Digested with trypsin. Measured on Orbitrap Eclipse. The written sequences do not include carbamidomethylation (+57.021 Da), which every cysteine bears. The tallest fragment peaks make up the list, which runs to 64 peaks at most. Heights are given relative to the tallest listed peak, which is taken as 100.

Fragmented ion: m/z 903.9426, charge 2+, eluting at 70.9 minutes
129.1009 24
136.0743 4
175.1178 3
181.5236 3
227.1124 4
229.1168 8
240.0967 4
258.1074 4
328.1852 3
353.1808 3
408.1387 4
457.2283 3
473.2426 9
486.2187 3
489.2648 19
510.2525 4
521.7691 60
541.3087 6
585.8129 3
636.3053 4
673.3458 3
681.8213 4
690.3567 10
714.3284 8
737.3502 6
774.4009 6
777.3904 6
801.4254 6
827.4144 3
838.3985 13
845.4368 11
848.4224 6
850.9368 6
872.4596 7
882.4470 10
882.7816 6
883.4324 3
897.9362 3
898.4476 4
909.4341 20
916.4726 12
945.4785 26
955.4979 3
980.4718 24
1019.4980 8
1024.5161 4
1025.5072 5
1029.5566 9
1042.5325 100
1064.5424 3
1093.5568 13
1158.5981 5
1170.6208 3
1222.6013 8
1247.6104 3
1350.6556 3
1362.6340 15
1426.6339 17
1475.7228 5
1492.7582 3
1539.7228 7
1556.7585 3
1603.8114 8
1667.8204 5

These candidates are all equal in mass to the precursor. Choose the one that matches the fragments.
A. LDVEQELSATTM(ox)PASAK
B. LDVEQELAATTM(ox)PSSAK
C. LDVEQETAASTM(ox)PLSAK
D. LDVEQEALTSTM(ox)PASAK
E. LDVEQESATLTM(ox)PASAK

B fits best. Matched b and y ions by option: 9 for A, 15 for B, 7 for C, 9 for D and 7 for E.

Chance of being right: 99%
Labelled peaks:
- y5+, 489.2648
- y6+, 636.3053
- y7+, 737.3502
- y8+, 838.3985
- y9+, 909.4341
- y10+, 980.4718
- y11+, 1093.5568
- y12+, 1222.6013
- y13+, 1350.6556
- b2+, 229.1168
- b3+, 328.1852
- b4+, 457.2283
- b6+, 714.3284
- b7+, 827.4144
- b8+, 898.4476
- y1-H2O+, 129.1009
- y8-CH4SO+, 774.4009
- y9-CH4SO+, 845.4368
- y10-CH4SO+, 916.4726
- y11-CH4SO+, 1029.5566
- y12-CH4SO+, 1158.5981
- VEQE internal, 486.2187
Apparently also in the isolation window: SRPLSPYAM(ox)YEDLKPPASPSPSFR, 3+, precursor 903.78. Ions: y1+ 175.1178, b5+ 541.3087, y6+ 690.3567, y7+ 777.3904, b7+ 801.4254, y8+ 848.4224, b8+ 872.4596, y9+ 945.4785, b9+ 1019.4980, y10+ 1042.5325, y11+ 1170.6208, b12+ 1426.6339, b13+ 1539.7228